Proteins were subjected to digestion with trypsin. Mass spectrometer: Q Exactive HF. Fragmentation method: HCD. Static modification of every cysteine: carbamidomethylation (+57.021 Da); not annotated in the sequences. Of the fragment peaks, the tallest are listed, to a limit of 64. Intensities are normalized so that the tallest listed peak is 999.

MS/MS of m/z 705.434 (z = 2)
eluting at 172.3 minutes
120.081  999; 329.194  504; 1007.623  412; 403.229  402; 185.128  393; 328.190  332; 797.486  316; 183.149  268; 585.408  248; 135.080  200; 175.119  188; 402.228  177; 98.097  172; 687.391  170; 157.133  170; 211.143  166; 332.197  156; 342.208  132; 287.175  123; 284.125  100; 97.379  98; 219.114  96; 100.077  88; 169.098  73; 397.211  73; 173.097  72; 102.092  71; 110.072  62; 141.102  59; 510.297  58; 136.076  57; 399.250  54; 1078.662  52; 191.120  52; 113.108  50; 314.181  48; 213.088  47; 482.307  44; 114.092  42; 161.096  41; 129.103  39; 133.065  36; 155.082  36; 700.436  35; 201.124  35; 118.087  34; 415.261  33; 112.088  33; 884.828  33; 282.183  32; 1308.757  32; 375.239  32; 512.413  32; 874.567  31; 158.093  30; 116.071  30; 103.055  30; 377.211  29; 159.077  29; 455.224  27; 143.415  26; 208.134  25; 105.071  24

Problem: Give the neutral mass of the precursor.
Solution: Applying (m/z − 1.00728) × 2 yields 1408.853 Da.

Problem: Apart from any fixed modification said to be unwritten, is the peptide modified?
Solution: None to report.

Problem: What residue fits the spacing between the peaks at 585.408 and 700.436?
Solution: Observed difference: 115.028. Matching residue: aspartate (D). Residue mass: 115.027.

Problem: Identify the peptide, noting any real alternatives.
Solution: LAFAPLPDALLIR (prob. 0.99)

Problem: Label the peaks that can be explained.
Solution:
y1 175.119
y5 585.408
y6 700.436
y7 797.486
y7^2 399.250
y9 1007.623
y10 1078.662
b2 185.128
b3 332.197
b4 403.229
y1-17 158.093
y6-17^2 342.208
a2 157.133
a4 375.239
internal AP-28 141.102
internal AP 169.098
internal PL-28 183.149
internal AF-28 191.120
internal PL 211.143
internal PD 213.088
internal AF 219.114
internal APL 282.183
internal PDA 284.125
internal LPDA 397.211
R-17 immonium 112.088
F immonium 120.081

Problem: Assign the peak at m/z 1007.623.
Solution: m/z: 1007.623 | Ion: y9 | Description: the last 9 residues (PLPDALLIR), charge 1+